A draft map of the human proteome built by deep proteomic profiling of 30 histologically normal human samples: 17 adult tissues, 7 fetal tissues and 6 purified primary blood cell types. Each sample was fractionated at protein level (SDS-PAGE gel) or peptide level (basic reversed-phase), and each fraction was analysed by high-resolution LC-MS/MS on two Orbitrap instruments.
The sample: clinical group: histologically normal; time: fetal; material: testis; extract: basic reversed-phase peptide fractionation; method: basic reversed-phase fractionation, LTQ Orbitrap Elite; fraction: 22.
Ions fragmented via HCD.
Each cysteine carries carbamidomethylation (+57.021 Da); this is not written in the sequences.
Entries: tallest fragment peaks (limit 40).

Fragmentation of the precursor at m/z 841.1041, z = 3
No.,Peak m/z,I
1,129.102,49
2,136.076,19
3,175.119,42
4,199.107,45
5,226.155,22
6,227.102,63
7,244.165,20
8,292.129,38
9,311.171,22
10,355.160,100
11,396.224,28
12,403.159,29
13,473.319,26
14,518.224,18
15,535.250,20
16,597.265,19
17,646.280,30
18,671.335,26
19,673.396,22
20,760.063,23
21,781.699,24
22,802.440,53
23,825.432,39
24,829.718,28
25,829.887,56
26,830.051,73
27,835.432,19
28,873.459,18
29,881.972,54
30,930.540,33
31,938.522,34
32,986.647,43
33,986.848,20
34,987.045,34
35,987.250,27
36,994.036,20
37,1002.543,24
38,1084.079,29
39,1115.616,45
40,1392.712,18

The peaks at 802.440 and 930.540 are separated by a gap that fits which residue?
That is a gap of 128.100, so it matches lysine (K) (residue mass 128.095).

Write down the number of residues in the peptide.
Its length is 21 residues.

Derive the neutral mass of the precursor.
Mass (neutral) 2520.290 Da, computed as (m/z − 1.00728) × 3.

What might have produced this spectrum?
PEQYQILKENYGQKEAEKVAR
ID confidence: 0.99

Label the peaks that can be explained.
y1+ +R at 175.119, y4+ +KVA at 473.319, y6+ +AE at 673.396, y7+ +E at 802.440, y8+ +K at 930.540, y10+ +GQ at 1115.616, y12+ +NY at 1392.712, y14++ +KE at 825.432, y15++ +L at 881.972, y16++ +I at 938.522, y17++ +Q at 1002.543, y18++ +Y at 1084.079, b2+ +PE at 227.102, b3+ +Q at 355.160, b4+ +Y at 518.224, b5+ +Q at 646.280, y15-NH3++ at 873.459, y17-NH3++ at 994.036, a2+ at 199.107, precursor-NH3+++ at 835.432, int(QY) at 292.129, int(KENY) at 535.250, imm. Y at 136.076